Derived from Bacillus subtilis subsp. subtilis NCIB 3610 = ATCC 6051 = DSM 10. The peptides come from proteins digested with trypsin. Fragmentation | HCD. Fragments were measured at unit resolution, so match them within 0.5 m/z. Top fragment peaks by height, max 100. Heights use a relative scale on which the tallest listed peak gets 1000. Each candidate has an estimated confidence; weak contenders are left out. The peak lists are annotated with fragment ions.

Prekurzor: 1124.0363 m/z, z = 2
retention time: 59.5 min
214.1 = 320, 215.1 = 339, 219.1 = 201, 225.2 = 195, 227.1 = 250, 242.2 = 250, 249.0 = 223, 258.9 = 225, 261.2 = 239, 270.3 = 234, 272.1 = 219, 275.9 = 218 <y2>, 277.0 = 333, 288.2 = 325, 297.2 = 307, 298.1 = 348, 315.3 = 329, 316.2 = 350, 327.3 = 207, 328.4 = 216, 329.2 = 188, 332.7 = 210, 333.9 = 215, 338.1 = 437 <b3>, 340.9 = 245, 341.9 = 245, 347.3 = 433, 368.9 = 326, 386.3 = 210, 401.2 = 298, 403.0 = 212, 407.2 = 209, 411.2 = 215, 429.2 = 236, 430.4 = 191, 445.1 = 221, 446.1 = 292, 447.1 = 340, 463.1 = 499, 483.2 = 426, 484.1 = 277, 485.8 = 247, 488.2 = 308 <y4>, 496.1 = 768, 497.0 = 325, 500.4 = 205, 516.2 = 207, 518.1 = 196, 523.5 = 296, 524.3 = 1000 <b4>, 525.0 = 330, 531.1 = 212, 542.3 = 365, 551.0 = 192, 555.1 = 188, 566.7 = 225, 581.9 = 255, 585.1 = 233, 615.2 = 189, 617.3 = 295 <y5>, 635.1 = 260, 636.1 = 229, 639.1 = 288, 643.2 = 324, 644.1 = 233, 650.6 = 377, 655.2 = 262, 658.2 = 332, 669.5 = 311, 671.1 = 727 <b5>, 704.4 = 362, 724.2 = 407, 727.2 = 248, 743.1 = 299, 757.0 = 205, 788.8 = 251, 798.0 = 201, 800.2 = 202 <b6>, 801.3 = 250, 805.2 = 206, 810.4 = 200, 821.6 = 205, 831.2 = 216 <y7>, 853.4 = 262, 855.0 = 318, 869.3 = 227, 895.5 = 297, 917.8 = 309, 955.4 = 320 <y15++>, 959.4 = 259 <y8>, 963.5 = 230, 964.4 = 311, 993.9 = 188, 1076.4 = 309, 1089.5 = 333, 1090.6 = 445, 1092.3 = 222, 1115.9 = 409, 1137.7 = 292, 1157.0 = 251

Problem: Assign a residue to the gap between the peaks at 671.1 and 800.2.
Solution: The match is glutamate (E): gap 129.1, residue mass 129.0.

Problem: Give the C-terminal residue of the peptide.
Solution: Arginine (R).

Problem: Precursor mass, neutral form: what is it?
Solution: The expression (m/z − 1.00728) × 2 evaluates to 2246.058 Da.

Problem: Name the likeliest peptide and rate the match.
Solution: [-17.0265]-QPEWFEFPEDKVDEVITR
Reliability: 99%